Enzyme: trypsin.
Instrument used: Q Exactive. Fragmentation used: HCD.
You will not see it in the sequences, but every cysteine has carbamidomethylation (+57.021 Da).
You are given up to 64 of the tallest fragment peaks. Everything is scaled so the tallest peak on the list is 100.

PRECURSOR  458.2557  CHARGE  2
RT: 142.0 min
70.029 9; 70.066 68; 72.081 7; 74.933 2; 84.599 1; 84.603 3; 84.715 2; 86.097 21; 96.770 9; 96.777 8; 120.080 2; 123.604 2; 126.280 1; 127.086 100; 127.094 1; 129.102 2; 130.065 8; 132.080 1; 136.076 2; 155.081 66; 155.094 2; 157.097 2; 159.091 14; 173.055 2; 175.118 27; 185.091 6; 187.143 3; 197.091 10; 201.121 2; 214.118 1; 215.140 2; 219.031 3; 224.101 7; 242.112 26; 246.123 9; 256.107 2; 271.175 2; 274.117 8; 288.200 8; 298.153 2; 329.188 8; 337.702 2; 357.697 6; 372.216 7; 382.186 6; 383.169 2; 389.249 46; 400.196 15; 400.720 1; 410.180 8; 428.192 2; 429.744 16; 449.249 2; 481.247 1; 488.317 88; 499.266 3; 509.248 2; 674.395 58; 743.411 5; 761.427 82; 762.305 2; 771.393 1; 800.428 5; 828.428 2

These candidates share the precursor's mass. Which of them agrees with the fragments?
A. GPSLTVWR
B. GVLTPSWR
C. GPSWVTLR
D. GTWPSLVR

GPSWVTLR, candidate C.

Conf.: 0.99
Peak identities: immonium P = 70.066; immonium V = 72.081; immonium L/I = 86.097; a2 = 127.086; b2 = 155.081; PS-CO internal = 157.097; immonium W = 159.091; y1 = 175.118; PS internal = 185.091; TL-CO internal = 187.143; VT internal = 201.121; a3 = 214.118; TL internal = 215.140; b3-H2O = 224.101; b3 = 242.112; SW-CO internal = 246.123; SW-H2O internal = 256.107; y2-NH3 = 271.175; SW internal = 274.117; y2 = 288.200; y5-NH3^2+ = 329.188; y5^2+ = 337.702; y6-H2O^2+ = 372.216; y3 = 389.249; a4 = 400.196; b4-H2O = 410.180; b4 = 428.192; y7^2+ = 429.744; prec-H2O^2+ = 449.249; y4 = 488.317; b5-H2O = 509.248; y5 = 674.395; y6-H2O = 743.411; y6 = 761.427